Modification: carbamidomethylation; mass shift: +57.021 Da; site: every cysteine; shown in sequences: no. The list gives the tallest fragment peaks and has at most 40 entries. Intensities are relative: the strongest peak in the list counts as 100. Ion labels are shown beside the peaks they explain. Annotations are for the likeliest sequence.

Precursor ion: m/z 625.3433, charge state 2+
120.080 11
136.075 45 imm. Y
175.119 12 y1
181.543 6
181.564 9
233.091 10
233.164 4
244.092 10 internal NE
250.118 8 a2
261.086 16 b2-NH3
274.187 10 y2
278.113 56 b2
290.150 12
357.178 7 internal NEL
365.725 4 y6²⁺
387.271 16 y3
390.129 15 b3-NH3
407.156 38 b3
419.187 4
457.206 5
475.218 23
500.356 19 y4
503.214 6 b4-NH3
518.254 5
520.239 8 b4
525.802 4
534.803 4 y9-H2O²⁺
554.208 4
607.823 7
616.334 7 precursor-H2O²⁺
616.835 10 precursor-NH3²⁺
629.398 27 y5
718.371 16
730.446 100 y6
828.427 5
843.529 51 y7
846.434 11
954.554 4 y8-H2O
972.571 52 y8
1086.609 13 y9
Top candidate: YNELTEILVR - high, 99%
Monoisotopic mass: 1248.6714 Da; Precursor mass error: +0.5 ppm; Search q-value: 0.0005; Organism: Mus musculus; Precursor neutral mass: 1248.672 Da; Termini: one end was not made by the enzyme; Residues the ladder does not order: none

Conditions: Sample species: Mus musculus. Immortalized mouse bone-marrow-derived macrophages were stimulated with hexa-acylated Kdo2-lipid A or tetra-acylated lipid IVa extracellularly, by transfection, or by Pam3CSK4 priming followed by transfection (non-canonical inflammasome stimulation), and profiled by label-free proteomics. These runs are a pilot comparing acyloxyacyl hydrolase (AOAH) knockout and wild-type macrophages under double stimulation with Kdo2-lipid A. Proteins were digested with trypsin. Instrument used: LTQ Orbitrap Elite. Fragmentation used: HCD.